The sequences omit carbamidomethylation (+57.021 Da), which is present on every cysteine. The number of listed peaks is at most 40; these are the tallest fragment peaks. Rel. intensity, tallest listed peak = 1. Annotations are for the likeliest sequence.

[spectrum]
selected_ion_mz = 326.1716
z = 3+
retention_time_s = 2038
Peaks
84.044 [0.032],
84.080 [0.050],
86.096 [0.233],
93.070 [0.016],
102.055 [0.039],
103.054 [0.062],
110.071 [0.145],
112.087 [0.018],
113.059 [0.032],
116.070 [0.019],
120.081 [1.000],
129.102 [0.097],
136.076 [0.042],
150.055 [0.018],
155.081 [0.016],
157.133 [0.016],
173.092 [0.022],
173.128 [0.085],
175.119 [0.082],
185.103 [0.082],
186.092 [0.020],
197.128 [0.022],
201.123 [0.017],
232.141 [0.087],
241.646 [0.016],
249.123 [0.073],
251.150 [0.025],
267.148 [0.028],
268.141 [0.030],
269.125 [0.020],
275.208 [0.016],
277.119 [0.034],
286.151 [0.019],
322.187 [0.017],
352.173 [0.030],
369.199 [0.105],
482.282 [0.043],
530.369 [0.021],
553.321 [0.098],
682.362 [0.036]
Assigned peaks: 175.119 = y1 +R; 232.141 = y2 +G; 369.199 = y3 +H; 185.103 = y3 2+; 482.282 = y4 +L; 241.646 = y4 2+; 553.321 = y5 +A; 682.362 = y6 +E; 352.173 = y3-NH3; 267.148 = a2; 249.123 = int. FE-CO; 251.150 = int. LH; 277.119 = int. FE; 322.187 = int. ALH; 84.044 = imm E-H2O; 86.096 = imm L/I; 102.055 = imm E; 110.071 = imm H; 112.087 = imm R-NH3; 120.081 = imm F
Candidate: FFEALHGR [secure]
Elemental formula: C46H65N13O11; Calculated mass: 975.4926 Da; Cleavages seen: 6 of 7; Taxon: Toxoplasma gondii; Observed mass: 975.493 Da; Stretches of unproven order: none

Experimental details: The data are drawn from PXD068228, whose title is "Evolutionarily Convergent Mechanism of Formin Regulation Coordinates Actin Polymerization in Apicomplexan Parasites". Sample organism: Toxoplasma gondii ME49. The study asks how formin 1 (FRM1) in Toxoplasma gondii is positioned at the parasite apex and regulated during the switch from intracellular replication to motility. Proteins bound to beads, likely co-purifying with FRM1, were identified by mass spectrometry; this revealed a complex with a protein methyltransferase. The sample: strain: ME49; extract: in-gel tryptic digest. Cleavage enzyme: trypsin. What were the spectra measured on? Orbitrap Eclipse.